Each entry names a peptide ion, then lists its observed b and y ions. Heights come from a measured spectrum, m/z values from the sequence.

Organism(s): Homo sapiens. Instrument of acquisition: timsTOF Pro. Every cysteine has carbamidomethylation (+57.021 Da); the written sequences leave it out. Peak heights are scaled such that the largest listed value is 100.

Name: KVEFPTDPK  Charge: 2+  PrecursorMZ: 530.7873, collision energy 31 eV
(244.166,100.00) y2+
(359.193,41.09) y3+
(460.240,62.30) y4+
(504.282,45.90) b4+
(557.293,86.28) y5+
(702.382,68.51) b6+
(704.361,81.49) y6+
(817.409,72.61) b7+
(833.404,48.63) y7+
(932.472,98.63) y8+

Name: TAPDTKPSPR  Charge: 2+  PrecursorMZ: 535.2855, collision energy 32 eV
(272.172,33.33) y2+
(359.204,22.52) y3+
(456.257,100.00) y4+
(584.352,48.66) y5+
(685.399,95.51) y6+
(711.367,19.52) b7+
(800.426,72.36) y7+
(897.479,62.74) y8+
(968.516,17.11) y9+

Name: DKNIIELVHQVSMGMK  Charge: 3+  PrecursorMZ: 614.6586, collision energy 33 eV
(278.153,43.41) y2+
(335.175,33.67) y3+
(358.172,34.64) b3+
(459.220,95.61) y8++
(466.215,31.23) y4+
(471.256,59.03) b4+
(508.754,37.08) y9++
(553.247,100.00) y5+
(565.296,56.59) y10++
(584.340,34.16) b5+
(595.830,39.50) b10++
(629.818,36.60) y11++
(652.316,32.69) y6+
(686.360,52.20) y12++
(688.880,41.46) b12++
(713.383,45.36) b6+
(742.902,35.62) y13++
(780.374,54.64) y7+
(799.923,54.64) y14++
(826.467,4.39) b7+
(917.433,50.24) y8+
(925.535,43.41) b8+
(1016.502,43.41) y9+
(1129.586,28.78) y10+
(1258.628,28.78) y11+
(1371.712,23.41) y12+

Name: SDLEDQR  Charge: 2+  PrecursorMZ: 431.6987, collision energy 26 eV
(303.178,100.00) y2+
(418.204,54.98) y3+
(547.247,93.65) y4+
(660.331,86.82) y5+
(775.358,31.81) y6+

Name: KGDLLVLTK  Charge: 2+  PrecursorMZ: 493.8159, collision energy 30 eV
(248.160,63.87) y2+
(301.151,50.68) b3+
(361.245,45.53) y3+
(414.235,100.00) b4+
(460.313,34.74) y4+
(527.319,37.55) b5+
(573.397,21.59) y5+
(626.387,27.71) b6+
(686.481,19.25) y6+
(739.471,49.29) b7+
(801.508,34.74) y7+
(840.519,36.62) b8+
(858.529,28.17) y8+

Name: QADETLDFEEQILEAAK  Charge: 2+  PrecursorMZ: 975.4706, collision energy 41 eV
(418.230,9.58) y4+
(644.398,87.26) y6+
(658.304,69.14) b6+
(901.499,38.31) y8+
(920.400,100.00) b8+
(1030.542,81.93) y9+
(1177.610,52.15) y10+
(1292.637,44.68) y11+
(1405.721,61.72) y12+

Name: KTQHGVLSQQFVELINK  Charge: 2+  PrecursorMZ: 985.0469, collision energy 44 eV
(374.240,100.00) y3+
(495.267,47.53) b4+
(616.366,79.49) y5+
(651.357,50.00) b6+
(715.435,29.52) y6+
(764.441,72.95) b7+
(1107.591,22.95) b10+
(1318.737,30.32) y11+
(1353.727,7.38) b12+
(1595.854,50.83) b14+

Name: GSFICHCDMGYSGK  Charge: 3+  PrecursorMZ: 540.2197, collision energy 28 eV
(204.134,46.02) y2+
(291.166,68.60) y3+
(454.230,22.57) y4+
(459.178,57.08) y8++
(511.251,42.04) y5+
(527.708,55.76) y9++
(607.723,56.64) y10++
(642.292,37.62) y6+
(664.265,37.62) y11++
(737.799,100.00) y12++
(757.319,37.16) y7+
(917.349,37.62) y8+
(1054.408,37.62) y9+
(1165.422,14.16) b10+

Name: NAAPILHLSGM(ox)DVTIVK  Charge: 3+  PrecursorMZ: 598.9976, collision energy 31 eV
(246.181,100.00) y2+
(354.177,77.59) b4+
(459.264,65.67) b9++
(769.934,60.45) y14++
(805.453,82.08) y15++
(821.444,52.98) y7+
(965.497,49.24) y9+
(1078.581,7.46) y10+
(1215.640,44.02) y11+

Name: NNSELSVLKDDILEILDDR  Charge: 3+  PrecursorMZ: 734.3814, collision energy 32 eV
(290.146,63.96) y2+
(316.125,63.96) b3+
(437.237,100.00) y7++
(445.168,63.23) b4+
(518.257,51.46) y4+
(558.252,69.14) b5+
(608.296,88.23) b11++
(631.341,65.43) y5+
(664.838,66.16) b12++
(672.854,73.54) y11++
(760.384,76.46) y6+
(785.902,59.57) b14++
(822.446,52.93) y14++
(857.436,33.81) b8+
(873.468,48.54) y7+
(878.988,48.54) y15++
(986.552,30.88) y8+
(987.026,52.20) y17++
(1101.579,56.64) y9+
(1215.585,38.96) b11+
(1328.669,70.61) b12+
(1570.796,39.70) b14+

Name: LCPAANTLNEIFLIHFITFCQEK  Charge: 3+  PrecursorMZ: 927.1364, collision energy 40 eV
(274.122,40.43) b2+
(564.245,44.85) y4+
(605.290,68.36) y9++
(627.292,76.46) b6+
(711.313,6.62) y5+
(718.374,97.07) y11++
(812.361,7.35) y6+
(854.448,89.70) b15++
(1026.535,79.39) y16++
(1072.513,44.85) y8+
(1169.599,100.00) y19++
(1209.572,52.20) y9+
(1253.644,94.14) y21++
(1435.740,38.96) y11+
(1457.746,41.92) b13+